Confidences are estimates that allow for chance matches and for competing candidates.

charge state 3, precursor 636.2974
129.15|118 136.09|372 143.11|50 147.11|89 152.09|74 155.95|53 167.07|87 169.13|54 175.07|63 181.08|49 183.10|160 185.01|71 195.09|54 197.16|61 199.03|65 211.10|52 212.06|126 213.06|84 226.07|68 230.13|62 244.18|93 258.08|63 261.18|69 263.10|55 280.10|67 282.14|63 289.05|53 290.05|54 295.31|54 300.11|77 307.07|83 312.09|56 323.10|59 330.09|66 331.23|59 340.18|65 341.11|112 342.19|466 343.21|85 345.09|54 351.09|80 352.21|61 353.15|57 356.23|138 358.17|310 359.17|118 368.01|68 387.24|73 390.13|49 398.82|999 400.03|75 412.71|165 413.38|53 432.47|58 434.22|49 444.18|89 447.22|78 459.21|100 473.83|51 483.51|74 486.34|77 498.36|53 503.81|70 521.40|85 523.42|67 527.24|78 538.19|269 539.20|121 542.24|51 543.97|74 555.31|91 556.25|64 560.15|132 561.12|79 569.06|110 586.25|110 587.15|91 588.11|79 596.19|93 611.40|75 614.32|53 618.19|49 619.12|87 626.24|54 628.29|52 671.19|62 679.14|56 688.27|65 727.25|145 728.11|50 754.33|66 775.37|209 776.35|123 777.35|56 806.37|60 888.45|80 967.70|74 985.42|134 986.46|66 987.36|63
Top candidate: LPSDSSAS(ph)PPLSQTTPNK
ID confidence: leaning
Runners-up: LPSDS(ph)SASPPLSQTTPNK [doubtful]; LPSDSS(ph)ASPPLSQTTPNK [doubtful]
The peaks do not settle the modification site.
Protein: Protein phosphatase EYA3 (Eya3, P97480); Protein positions: 192-209; Taxon: Mus musculus; Neutral mass: 1905.870 Da
Annotated peaks for the leading candidate: y1+ = 147.11, y2+ = 261.18, y3+ = 358.17, y4+ = 459.21, y5+ = 560.15, y6+ = 688.27, y8+ = 888.45, y9+ = 985.42, b2+ = 211.10, y3-NH3+ = 341.11, b6-H2O+ = 569.06, b8-H3PO4+ = 727.25, b9-H3PO4++ = 412.71, a2+ = 183.10, y7+ or b15++ = 775.37, b8-H3PO4+ isotope = 728.11, y9+ isotope = 986.46

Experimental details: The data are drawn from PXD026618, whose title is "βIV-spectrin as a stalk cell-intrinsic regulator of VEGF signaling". The sample was sourced from Mus musculus. The sample: material: endothelial cells; extract: phosphopeptide enrichment, TiO2. The mass spectrometer used for acquisition was Orbitrap Fusion Lumos. Expect fragment mass errors of up to 0.5 m/z.